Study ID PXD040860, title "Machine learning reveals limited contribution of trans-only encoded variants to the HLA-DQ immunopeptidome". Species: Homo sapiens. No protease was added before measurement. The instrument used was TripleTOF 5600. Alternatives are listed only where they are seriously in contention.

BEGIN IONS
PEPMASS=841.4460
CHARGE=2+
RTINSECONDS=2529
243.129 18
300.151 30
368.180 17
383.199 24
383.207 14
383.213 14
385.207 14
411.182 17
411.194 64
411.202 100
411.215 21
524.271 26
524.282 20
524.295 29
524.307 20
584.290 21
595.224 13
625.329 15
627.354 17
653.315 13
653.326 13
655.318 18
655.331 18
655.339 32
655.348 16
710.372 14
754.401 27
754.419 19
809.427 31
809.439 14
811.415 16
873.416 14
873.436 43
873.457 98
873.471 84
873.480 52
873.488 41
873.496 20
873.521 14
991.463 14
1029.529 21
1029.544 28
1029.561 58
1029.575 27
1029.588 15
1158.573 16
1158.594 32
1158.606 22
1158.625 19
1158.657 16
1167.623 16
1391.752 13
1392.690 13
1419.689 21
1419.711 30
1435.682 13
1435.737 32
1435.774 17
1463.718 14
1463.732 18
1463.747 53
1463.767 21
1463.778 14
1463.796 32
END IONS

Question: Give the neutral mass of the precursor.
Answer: M = (m/z − 1.00728) × 2 = 1680.877 Da.

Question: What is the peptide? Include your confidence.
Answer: (pyro)-QWLLEGVPMRQAAVT
Assignment confidence: 0.99

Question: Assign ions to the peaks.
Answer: int LEG = 300.15, a3 = 383.21, int PMR = 385.21, b3 = 411.20, b4 = 524.28, int PMRQA = 584.29, a5 = 625.33, y6-H2O = 627.35, b5 = 653.33, int PMRQAA = 655.33, b7 = 809.43, y8 = 873.46, y10 = 1029.54, y11 = 1158.59, b12 = 1392.69, a13 = 1435.74, b13 = 1463.75